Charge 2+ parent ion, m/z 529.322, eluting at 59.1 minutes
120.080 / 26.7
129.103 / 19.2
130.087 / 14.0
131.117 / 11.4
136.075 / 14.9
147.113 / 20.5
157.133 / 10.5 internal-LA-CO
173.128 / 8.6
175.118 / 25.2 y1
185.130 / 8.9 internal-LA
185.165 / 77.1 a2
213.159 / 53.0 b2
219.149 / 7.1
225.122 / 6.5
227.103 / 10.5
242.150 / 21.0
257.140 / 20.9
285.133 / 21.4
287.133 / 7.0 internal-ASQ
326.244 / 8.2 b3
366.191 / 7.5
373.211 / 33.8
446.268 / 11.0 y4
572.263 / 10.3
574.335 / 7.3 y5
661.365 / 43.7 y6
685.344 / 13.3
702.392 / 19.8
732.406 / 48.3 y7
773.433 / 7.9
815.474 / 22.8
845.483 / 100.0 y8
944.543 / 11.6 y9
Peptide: IVLASQAISR
ID confidence: secure, 99%
PTMs: none
Elemental formula: C46H84N14O14
Backbone bonds with an ion: 7 of 9
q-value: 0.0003
Taxon: Rattus norvegicus
Residues whose order the peaks leave open: A7-S9

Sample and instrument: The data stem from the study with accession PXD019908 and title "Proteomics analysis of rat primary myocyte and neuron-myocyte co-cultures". Sampled organism(s): Rattus norvegicus. Protein digestion was performed with trypsin. Note that the instrument was Q Exactive.